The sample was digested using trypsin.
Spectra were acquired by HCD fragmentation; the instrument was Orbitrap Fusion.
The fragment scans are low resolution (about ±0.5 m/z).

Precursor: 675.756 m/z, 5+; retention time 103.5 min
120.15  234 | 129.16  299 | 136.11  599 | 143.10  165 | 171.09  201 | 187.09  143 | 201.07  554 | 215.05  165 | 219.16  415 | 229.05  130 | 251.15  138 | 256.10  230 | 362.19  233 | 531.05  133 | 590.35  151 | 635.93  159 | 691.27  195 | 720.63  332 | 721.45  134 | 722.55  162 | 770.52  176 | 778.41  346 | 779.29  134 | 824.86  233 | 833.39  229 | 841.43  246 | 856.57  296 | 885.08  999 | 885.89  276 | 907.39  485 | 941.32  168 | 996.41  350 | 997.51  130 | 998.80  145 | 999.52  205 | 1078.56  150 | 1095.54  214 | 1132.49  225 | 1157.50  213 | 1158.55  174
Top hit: GIVKNLTDYGAFVDLGGVDGLLHITDMAWKR (very high)
Intensity explained: 53%
Bonds covered: 13 of 30
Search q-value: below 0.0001
Measured neutral mass: 3373.744 Da
Peak annotations: y5 = 691.27 | y7 +TD = 907.39 | y9 +HI = 1157.50 | y10^2 +L = 635.93 | y13^2 +DGL = 778.41 | y15^2 +GV = 856.57 | y16^2 +G = 885.08 | y16^3 = 590.35 | y17^2 +L = 941.32 | y18^2 +D = 998.80 | b2 +GI = 171.09 | b8 = 841.43 | b11 +YGA = 1132.49 | b20^2 = 996.41 | a2 = 143.10 | Imm-F = 120.15 | Imm-Y = 136.11 | y9 iso1 = 1158.55